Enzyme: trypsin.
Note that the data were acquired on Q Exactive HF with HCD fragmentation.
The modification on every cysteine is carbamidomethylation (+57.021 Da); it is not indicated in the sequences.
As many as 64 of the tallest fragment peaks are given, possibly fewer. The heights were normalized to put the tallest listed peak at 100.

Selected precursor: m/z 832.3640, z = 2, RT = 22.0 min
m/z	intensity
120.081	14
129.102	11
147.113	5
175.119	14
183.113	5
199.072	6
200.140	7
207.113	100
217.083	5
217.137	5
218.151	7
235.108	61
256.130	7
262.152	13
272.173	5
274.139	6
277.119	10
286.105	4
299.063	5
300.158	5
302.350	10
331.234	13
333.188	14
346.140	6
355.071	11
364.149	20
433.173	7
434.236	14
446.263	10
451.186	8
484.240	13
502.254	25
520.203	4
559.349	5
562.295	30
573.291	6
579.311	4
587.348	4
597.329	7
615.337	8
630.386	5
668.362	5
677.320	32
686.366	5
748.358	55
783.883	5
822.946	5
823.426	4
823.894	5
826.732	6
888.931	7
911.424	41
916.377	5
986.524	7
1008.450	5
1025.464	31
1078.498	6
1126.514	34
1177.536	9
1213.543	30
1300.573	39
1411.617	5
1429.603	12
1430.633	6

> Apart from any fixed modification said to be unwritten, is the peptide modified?
No, none to report.

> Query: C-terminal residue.
Arginine, symbol R.

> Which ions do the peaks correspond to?
207.113 (a2), 235.108 (b2), 748.358 (y7), 911.424 (y8), 1300.573 (y12), 1126.514 (y10), 677.320 (y6), 1025.464 (y9), 1213.543 (y11), 562.295 (y5), 364.149 (b3), 434.236 (y4), 120.081 (Imm-F), 175.119 (y1), 333.188 (y3), 262.152 (y2), 277.119 (int. FE), 451.186 (b4), 433.173 (b4-H2O), 199.072 (int. ES-H2O), 346.140 (b3-H2O), 1411.617 (y13-H2O), 217.083 (int. ES), 916.377 (b8), 520.203 (b5-H2O)

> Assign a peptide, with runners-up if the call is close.
SFESSTNYADQTASR
Reliability: secure